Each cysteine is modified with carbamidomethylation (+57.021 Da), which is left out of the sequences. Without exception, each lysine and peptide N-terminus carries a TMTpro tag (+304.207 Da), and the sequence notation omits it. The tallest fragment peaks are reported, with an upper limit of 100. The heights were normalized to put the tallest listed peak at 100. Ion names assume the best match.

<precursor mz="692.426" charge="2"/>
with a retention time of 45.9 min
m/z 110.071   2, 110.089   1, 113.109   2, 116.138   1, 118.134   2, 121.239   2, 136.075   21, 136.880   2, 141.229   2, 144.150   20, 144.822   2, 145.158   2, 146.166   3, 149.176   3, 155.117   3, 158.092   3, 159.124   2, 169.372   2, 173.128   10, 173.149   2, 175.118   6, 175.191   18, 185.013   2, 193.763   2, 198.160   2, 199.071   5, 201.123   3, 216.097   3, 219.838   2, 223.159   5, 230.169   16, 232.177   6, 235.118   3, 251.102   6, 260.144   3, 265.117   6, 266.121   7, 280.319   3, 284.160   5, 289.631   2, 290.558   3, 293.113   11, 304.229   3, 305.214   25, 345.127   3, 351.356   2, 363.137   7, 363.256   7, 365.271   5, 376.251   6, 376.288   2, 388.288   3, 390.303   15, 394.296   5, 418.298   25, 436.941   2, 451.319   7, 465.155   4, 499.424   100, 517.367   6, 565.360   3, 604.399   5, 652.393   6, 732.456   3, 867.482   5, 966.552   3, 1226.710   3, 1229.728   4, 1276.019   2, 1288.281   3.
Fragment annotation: 451.319 is y1 | 565.360 is y2 | 652.393 is y3 | 867.482 is y5 | 966.552 is y6 | 418.298 is b1 | 517.367 is b2 | 604.399 is b3 | 732.456 is b4 | 390.303 is a1 | 305.214 is tag ion
Putative peptide: IVSQSNK 99%
Theoretical neutral mass: 1382.8379 Da | Explained intensity: 22% | Order not fixed by the main ion series: none

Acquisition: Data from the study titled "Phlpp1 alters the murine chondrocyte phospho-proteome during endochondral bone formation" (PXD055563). The biological material was derived from Mus musculus. Sample conditions: material: chondrocytes; extract: total protein (unenriched); fraction: 01. Proteolytic enzyme: trypsin. The instrument used was Orbitrap Fusion Lumos.